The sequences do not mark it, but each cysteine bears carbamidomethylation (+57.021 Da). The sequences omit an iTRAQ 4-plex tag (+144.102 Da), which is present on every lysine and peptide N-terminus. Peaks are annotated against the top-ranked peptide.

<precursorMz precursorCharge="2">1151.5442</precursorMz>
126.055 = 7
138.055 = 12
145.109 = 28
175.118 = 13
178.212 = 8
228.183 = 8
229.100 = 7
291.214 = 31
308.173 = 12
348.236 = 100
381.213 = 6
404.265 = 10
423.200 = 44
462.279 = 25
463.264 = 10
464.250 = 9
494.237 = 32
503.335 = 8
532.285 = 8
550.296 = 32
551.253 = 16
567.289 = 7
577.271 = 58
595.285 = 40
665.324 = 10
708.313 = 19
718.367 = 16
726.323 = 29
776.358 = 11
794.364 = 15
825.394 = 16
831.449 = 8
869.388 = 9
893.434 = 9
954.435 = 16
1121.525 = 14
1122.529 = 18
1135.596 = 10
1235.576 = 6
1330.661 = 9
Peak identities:
- 291.214: y1 +K
- 348.236: y2 +G
- 463.264: y3 +D
- 550.296: y4 +S
- 665.324: y5 +D
- 794.364: y6 +E
- 893.434: y7 +V
- 1121.525: y9 +PM
- 1235.576: y10 +N
- 308.173: b1 +Y
- 423.200: b2 +D
- 494.237: b3 +A
- 595.285: b4 +T
- 726.323: b5 +M
- 825.394: b6 +V
- 954.435: b7 +E
- 532.285: y4-H2O
- 776.358: y6-H2O
- 577.271: b4-H2O
- 708.313: b5-H2O
- 567.289: a4
- 229.100: int PM
- 145.109: cleaved tag
- 1122.529: y9 iso1
Peptide matches:
  YDATMVEINPMVEDSDGK - 0.99
Modifications: only the fixed ones
Monoisotopic mass: 2301.0748 Da
Precursor mass error: -0.4 ppm
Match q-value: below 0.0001
Protein: Succinate--CoA ligase [ADP-forming] subunit beta, mitochondrial (Sucla2, Q9Z2I9)
Species: Mus musculus
Measured neutral mass: 2301.074 Da

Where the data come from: Derived from Mus musculus. Sample conditions: material: sperm; itraq mix: Cmtm4 knockout and wild type. Protein cleavage by trypsin. Data were collected on Q Exactive.